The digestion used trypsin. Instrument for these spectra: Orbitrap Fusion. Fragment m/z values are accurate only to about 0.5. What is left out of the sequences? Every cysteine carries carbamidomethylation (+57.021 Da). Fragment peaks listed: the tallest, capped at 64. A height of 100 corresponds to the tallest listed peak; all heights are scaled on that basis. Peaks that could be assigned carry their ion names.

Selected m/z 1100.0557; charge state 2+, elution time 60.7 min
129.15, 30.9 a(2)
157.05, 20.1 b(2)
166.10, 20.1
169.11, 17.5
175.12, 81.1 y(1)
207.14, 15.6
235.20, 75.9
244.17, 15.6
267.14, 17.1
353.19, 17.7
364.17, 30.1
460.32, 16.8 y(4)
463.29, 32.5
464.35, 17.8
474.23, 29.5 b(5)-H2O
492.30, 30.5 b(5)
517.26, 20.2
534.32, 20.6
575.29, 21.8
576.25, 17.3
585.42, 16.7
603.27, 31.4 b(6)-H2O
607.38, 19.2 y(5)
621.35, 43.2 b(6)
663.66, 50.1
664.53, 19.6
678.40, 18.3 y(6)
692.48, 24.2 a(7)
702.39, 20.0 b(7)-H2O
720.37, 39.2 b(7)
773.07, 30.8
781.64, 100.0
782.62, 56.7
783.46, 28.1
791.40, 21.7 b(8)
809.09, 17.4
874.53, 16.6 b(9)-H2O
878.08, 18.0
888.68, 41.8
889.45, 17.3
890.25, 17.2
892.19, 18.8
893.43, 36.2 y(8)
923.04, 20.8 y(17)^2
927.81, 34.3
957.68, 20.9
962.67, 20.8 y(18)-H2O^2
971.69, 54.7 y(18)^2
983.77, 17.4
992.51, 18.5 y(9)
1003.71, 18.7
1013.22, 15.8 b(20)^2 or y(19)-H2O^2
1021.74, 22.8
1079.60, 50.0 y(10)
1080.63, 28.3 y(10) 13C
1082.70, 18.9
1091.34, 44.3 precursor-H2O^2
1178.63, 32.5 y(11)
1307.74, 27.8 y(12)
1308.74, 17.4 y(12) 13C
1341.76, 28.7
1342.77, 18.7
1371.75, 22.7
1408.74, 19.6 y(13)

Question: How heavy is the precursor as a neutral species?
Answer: The expression (m/z − 1.00728) × 2 evaluates to 2198.097 Da.

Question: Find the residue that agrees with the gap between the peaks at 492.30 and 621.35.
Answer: Observed 129.05, residue mass 129.04, matched to glutamate (E).

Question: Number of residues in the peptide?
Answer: Peptide length = 21 residues.

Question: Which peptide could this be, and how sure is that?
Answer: VGTPHEVATEVSVNTAFGVER - 0.99

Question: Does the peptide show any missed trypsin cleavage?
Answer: None.

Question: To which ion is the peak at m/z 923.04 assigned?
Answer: That peak, m/z 923.04, is y(17)^2: the last 17 residues (HEVATEVSVNTAFGVER), charge 2+.

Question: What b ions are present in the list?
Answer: b2, b5, b6, b7 and b8.

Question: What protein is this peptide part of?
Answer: 3-isopropylmalate dehydrogenase (leuB, I7G821), residues 141 to 161.